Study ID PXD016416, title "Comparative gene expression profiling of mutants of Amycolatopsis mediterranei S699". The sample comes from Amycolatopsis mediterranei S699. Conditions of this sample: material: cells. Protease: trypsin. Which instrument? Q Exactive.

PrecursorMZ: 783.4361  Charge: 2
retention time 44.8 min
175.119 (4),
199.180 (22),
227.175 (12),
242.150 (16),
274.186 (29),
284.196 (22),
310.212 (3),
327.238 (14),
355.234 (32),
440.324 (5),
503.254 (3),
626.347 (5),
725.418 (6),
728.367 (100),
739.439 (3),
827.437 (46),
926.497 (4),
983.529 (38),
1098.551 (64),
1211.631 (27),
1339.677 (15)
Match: LLGAIDGVVPQGGDVR
Reliability: 0.99
Molecular formula: C68H116N20O22
Mass error: +0.2 ppm
Intensity explained: 93%
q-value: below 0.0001
Precursor neutral mass: 1564.858 Da
Fragment ions: 175.119 y1; 274.186 y2; 503.254 y5; 728.367 y7; 827.437 y8; 926.497 y9; 983.529 y10; 1098.551 y11; 1211.631 y12; 227.175 b2; 284.196 b3; 355.234 b4; 739.439 b8; 199.180 a2; 327.238 a4; 242.150 int LGA